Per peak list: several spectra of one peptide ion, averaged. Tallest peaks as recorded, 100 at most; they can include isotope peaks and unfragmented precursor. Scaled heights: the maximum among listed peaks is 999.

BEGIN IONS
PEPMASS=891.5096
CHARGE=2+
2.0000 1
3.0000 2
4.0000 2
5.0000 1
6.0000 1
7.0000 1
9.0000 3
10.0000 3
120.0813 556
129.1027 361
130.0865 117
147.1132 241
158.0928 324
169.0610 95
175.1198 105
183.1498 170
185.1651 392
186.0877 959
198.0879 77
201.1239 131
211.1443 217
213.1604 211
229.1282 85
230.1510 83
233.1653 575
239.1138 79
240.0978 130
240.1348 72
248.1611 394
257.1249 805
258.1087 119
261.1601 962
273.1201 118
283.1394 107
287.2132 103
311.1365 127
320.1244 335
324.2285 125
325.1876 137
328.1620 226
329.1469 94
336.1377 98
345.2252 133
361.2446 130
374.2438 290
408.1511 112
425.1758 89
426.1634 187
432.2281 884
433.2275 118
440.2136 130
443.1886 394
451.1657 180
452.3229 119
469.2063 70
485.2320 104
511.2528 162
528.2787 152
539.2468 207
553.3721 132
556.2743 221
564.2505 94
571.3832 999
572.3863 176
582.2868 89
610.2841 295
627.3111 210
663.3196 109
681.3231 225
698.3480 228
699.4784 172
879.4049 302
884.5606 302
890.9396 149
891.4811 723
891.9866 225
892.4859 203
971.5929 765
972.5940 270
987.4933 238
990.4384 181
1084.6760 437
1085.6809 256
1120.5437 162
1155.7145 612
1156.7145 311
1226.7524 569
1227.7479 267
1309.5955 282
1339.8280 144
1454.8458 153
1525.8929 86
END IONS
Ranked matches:
1) NAAADLAAISGQKPLITK (prob. 99%)
Elemental formula: C78H136N22O25 | Theoretical neutral mass: 1781.0047 Da | Cleavages seen: 14 of 17 | Protein: Large ribosomal subunit protein uL5 (rplE, P62399) | Protein's organism: Escherichia coli
Ion assignments: 571.3832 is y(5) | 186.0877 is b(2) | 257.1249 is b(3) | 971.5929 is y(9) | 1155.7145 is y(11) | 1226.7524 is y(12) | 1084.6760 is y(10) | 443.1886 is b(5) | 248.1611 is y(2) | 129.1027 is y(1)-H2O | 158.0928 is a(2) | 1156.7145 is y(11) isotope | 884.5606 is y(8) | 610.2841 is b(7)-NH3 | 972.5940 is y(9) isotope | 1227.7479 is y(12) isotope | 1085.6809 is y(10) isotope | 147.1132 is y(1) | 698.3480 is b(8) | 328.1620 is b(4) | 681.3231 is b(8)-NH3 | 556.2743 is b(6) | 211.1443 is int. PL | 627.3111 is b(7) | 539.2468 is b(6)-NH3 | 426.1634 is b(5)-NH3 | 572.3863 is y(5) isotope | 699.4784 is y(6) | 183.1498 is int. PL-CO | 528.2787 is a(6) | 1339.8280 is y(13) | 553.3721 is y(5)-H2O | 201.1239 is int. IS | 361.2446 is y(3) | 240.0978 is b(3)-NH3 | 311.1365 is b(4)-NH3 | 324.2285 is int. PLI | 452.3229 is int. KPLI | 258.1087 is int. AAD | 273.1201 is int. SGQ | 130.0865 is y(1)-NH3 | 169.0610 is b(2)-NH3 | 329.1469 is int. AAAD | 425.1758 is b(5)-H2O | 1525.8929 is y(15) | 229.1282 is a(3) | 230.1510 is y(2)-H2O | 239.1138 is b(3)-H2O

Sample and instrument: In terms of species, the sample is from Escherichia coli. MS/MS fragmentation: HCD.